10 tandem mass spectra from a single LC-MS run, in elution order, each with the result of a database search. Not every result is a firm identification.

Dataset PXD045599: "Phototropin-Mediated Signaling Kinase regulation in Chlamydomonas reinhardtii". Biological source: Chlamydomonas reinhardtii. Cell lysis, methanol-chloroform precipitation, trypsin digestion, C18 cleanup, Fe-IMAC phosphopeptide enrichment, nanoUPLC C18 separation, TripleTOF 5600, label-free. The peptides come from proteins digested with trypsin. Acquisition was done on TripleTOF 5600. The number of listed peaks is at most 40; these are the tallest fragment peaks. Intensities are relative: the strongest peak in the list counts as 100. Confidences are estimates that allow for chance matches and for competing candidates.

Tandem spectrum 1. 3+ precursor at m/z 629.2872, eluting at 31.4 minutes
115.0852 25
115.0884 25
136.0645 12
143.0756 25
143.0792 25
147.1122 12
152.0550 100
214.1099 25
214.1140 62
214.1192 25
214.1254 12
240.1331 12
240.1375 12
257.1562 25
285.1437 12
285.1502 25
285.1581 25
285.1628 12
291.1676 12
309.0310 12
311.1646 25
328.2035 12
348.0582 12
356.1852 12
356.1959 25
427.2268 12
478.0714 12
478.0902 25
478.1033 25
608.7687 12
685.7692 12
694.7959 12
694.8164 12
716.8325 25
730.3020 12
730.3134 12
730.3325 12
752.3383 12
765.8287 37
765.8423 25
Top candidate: AAAAAAAATGDRTSNS[+79.9663]GAGSK
Posterior probability: 35%
Not ruled out: AAAAAAAATGDRTS[+79.9663]NSGAGSK (25%); AAAAAAAAT[+79.9663]GDRTSNSGAGSK (10%); AAAAAAAATGDRT[+79.9663]SNSGAGSK (5%); none of these (25%)
Neutral mass: 1884.840 Da
Labelled peaks, assuming the first:
a_2	115.0852
b_2	143.0792
y_1	147.1122
b_3	214.1192
b_4	285.1581
y_3	291.1676
b_5	356.1959
b_6	427.2268
y_14++	694.7959
y_16-H3PO4++	716.8325
y_15++	730.3134
y_16++	765.8287

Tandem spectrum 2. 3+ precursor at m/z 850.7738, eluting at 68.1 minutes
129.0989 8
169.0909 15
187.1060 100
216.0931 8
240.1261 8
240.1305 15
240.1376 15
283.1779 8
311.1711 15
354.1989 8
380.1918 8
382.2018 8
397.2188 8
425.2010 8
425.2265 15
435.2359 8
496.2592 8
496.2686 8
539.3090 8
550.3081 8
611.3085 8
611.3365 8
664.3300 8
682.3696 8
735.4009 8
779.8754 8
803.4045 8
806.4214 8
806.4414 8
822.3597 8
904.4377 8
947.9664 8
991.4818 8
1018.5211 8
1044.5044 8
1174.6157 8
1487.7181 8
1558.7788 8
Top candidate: KSMDDLITNVGAGGGAAPAAAAPAAGGAPA
Posterior probability: 60%
Not ruled out: none of these (40%)
Neutral mass: 2549.300 Da
Labelled peaks:
y_2	187.1060
y_3-H2O	240.1305
internal-AAPA	311.1711
y_8	611.3085
b_17++	779.8754
b_7	803.4045
b_8	904.4377
b_16	1487.7181
b_17	1558.7788

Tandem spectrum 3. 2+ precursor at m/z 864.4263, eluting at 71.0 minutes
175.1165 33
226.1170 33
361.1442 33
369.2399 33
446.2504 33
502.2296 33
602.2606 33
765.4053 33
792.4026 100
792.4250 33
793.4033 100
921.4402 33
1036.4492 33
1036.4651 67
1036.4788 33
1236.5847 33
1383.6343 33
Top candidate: LSSGFSLDEPNTFASR
Posterior probability: 90%
Mods: none; Elemental formula: C75H114N20O27; Calculated monoisotopic mass: 1726.8162 Da; Intensity explained: 55%; Bonds covered: 6 of 15; Protein's organism: Chlamydomonas reinhardtii; Neutral mass: 1726.838 Da; Order taken from the database: L1-G4, S6-L7, P10-S15
Labelled peaks:
y_1	175.1165
y_7	792.4026
y_7 isotope	793.4033
y_8	921.4402
y_9	1036.4651
y_11	1236.5847
y_12	1383.6343

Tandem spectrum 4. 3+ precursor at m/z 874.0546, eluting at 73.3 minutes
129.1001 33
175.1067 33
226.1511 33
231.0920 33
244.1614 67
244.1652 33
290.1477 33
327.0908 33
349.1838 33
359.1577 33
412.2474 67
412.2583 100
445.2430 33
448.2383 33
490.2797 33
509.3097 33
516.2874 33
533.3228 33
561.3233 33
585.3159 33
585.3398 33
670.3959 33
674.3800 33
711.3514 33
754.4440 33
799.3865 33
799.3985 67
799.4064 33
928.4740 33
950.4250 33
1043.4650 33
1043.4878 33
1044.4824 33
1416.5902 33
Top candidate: ASAFALLGEDGGDDEEDEEEEPAPK
Posterior probability: 90%
Mods: none; Elemental formula: C109H162N26O49; Calculated monoisotopic mass: 2619.0984 Da; Intensity explained: 21%; Bonds covered: 6 of 24; Protein's organism: Chlamydomonas reinhardtii; Neutral mass: 2619.142 Da; Order taken from the database: A1-L7, G8-D13, D14-E16, D17-E18, P22-A23, P24-K25
Labelled peaks:
y_2	244.1652
y_4	412.2583
b_7	674.3800
y_7	799.3865
y_9	1043.4650
y_12	1416.5902

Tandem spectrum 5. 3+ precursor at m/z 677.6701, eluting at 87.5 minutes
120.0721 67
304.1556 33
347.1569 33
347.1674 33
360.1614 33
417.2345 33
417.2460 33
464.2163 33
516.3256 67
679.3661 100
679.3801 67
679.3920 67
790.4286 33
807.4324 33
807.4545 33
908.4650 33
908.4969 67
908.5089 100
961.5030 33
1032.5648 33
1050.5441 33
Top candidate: FAQFGSDLDAATQYVLER
Posterior probability: 90%
Mods: none; Elemental formula: C91H135N23O30; Calculated monoisotopic mass: 2029.9745 Da; Intensity explained: 37%; Bonds covered: 7 of 17; Protein's organism: Chlamydomonas reinhardtii; Neutral mass: 2029.988 Da; Order taken from the database: F1-Q3, F4-D9, Y14-V15, E17-R18
Labelled peaks:
y_2	304.1556
b_3	347.1674
y_3	417.2460
y_5	679.3801
y_6	807.4324
y_7	908.4969
y_8-H2O	961.5030
y_9-H2O	1032.5648
y_9	1050.5441

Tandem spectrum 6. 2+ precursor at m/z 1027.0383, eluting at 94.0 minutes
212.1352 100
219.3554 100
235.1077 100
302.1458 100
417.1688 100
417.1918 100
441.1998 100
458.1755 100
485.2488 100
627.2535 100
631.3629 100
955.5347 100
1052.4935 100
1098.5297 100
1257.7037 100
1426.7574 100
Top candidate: GPFDPLGLADDPEVLQELK
Posterior probability: 40%
Not ruled out: none of these (60%)
Neutral mass: 2052.062 Da
Labelled peaks:
b_3	302.1458
b_4	417.1688
y_8	955.5347
b_11	1098.5297
y_13	1426.7574

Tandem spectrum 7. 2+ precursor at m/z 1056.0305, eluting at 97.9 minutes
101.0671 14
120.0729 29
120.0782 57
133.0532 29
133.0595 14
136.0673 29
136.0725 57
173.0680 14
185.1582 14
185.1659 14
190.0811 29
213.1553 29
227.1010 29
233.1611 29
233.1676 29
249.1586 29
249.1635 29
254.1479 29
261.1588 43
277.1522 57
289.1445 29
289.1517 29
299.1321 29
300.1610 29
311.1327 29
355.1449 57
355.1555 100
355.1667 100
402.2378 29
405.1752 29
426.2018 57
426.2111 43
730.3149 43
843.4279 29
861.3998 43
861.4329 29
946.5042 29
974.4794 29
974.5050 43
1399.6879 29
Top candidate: IFAGELDDLPEQAFYLVGN
Posterior probability: 90%
Mods: none; Elemental formula: C98H143N21O31; Calculated monoisotopic mass: 2110.0259 Da; Intensity explained: 25%; Bonds covered: 8 of 18; Protein's organism: Chlamydomonas reinhardtii; Neutral mass: 2110.046 Da; Order taken from the database: I1-F2, A3-D8, P10-A13, F14-Y15
Labelled peaks:
Imm-F	120.0782
y_1	133.0595
y_2	190.0811
a_2	233.1676
b_2	261.1588
y_3	289.1517
y_4	402.2378
internal-FAGE	405.1752
b_8	861.3998
b_9	974.4794
b_13	1399.6879

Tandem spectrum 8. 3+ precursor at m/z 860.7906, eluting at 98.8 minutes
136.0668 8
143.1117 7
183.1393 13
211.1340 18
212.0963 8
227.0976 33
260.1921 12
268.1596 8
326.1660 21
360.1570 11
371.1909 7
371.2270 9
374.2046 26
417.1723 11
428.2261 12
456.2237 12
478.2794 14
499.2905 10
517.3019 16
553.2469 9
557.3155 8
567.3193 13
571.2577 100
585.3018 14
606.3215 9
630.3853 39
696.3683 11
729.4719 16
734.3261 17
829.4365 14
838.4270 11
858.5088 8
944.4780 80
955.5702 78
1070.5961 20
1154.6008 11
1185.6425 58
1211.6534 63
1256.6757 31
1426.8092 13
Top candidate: PLYPGGPFDPLGLADDPEVLQELK
Posterior probability: 90%
Mods: none; Elemental formula: C120H182N26O37; Calculated monoisotopic mass: 2579.3159 Da; Intensity explained: 32%; Bonds covered: 10 of 23; Protein's organism: Chlamydomonas reinhardtii; Neutral mass: 2579.350 Da; Order taken from the database: P1-Y3, P4-G6, P7-F8, D9-L11, G12-D15, E18-V19, Q21-E22, L23-K24
Labelled peaks:
y_2	260.1921
y_3-H2O	371.2270
b_3	374.2046
y_8++	478.2794
y_4-H2O	499.2905
y_4	517.3019
a_6	557.3155
b_6	585.3018
y_5	630.3853
b_8	829.4365
y_7	858.5088
y_8	955.5702
y_9	1070.5961
b_11	1154.6008

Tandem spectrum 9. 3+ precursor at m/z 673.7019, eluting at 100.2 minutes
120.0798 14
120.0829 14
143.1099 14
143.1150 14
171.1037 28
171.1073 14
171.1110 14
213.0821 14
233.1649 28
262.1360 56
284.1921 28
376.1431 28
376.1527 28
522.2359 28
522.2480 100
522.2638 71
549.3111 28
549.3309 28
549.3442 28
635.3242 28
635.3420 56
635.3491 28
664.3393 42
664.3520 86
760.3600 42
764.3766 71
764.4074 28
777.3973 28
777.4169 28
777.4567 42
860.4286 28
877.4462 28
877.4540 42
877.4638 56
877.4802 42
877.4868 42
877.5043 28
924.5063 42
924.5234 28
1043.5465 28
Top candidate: AVLPDTVFEAVIELPYDK
Posterior probability: 90%
Mods: none; Elemental formula: C95H147N19O29; Calculated monoisotopic mass: 2018.0612 Da; Intensity explained: 33%; Bonds covered: 8 of 17; Protein's organism: Chlamydomonas reinhardtii; Neutral mass: 2018.084 Da; Order taken from the database: A1-V2, P4-A10, P15-Y16, D17-K18
Labelled peaks:
Imm-F	120.0798
a_2	143.1150
b_2	171.1110
y_2	262.1360
b_3	284.1921
y_4	522.2480
y_5	635.3420
y_6	764.3766
y_7-NH3	860.4286
y_7	877.4638
b_10	1043.5465

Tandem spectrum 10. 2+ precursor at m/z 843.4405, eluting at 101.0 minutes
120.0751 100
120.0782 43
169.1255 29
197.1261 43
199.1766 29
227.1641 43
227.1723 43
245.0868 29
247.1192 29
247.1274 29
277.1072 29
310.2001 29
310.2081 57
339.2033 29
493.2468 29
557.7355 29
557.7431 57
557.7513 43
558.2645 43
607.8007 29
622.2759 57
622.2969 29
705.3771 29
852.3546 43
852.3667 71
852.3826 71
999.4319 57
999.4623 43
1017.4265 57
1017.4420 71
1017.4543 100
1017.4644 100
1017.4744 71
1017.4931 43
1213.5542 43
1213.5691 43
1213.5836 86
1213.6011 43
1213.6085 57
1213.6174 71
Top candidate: M[+15.9949]PTFFETFPVLLLD
Posterior probability: 55%
Not ruled out: none of these (45%)
Neutral mass: 1684.866 Da
Labelled peaks:
Imm-F	120.0782
y_2	247.1274
b_5-H2O	622.2759
b_7-H2O	852.3546
b_8-H2O	999.4319
b_8	1017.4420
b_10	1213.5542